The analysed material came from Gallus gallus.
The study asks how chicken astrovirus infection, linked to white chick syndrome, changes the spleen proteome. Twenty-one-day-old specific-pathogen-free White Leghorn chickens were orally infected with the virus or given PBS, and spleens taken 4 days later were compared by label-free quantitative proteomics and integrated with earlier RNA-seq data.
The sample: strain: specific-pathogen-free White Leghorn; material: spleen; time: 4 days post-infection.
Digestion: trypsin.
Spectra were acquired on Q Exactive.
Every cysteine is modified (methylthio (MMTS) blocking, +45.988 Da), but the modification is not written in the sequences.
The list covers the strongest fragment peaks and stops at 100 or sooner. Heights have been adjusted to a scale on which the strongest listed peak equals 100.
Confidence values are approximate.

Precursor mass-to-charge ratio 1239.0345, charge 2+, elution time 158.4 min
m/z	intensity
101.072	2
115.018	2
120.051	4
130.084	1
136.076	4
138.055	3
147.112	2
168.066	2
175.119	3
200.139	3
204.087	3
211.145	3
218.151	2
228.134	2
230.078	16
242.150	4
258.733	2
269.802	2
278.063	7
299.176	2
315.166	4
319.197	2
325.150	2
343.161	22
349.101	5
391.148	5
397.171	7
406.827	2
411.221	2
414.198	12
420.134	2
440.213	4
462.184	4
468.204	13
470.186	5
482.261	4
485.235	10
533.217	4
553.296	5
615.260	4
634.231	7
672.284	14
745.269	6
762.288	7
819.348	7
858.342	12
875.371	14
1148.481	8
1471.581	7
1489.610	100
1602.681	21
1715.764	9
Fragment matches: 101.072 = immonium Q, 130.084 = y1-NH3, 147.112 = y1, 200.139 = y2-H2O, 211.145 = internal-LP, 218.151 = y2, 228.134 = internal-NL, 230.078 = b2, 242.150 = internal-QL, 278.063 = internal-CQ, 315.166 = a3, 319.197 = y3, 325.150 = b3-H2O, 343.161 = b3, 349.101 = internal-ACQ, 391.148 = internal-CQL, 397.171 = b4-NH3, 414.198 = b4, 420.134 = internal-AACQ, 462.184 = internal-ACQL, 468.204 = b5-NH3, 470.186 = internal-PEDQ, 485.235 = b5, 615.260 = y5, 634.231 = b6, 672.284 = y6, 745.269 = b7-NH3, 762.288 = b7, 819.348 = y7, 858.342 = b8-NH3, 875.371 = b8, 1148.481 = y10, 1471.581 = y13-H2O, 1489.610 = y13, 1602.681 = y14, 1715.764 = y15
Proposed peptide: DNLAACQLLPEDQSNFGFCTAK 99%
Modified residues: only the fixed ones; Calculated monoisotopic mass: 2476.0531 Da; Bond coverage: 15 of 21; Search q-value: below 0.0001; Source protein: Alpha 2-HS glycoprotein (AHSG, A0A8V0YUT8); Location: 213-234; Taxon: Gallus gallus; Order not fixed by the main ion series: D1-N2, P10-D12, Q13-N15, F18-C19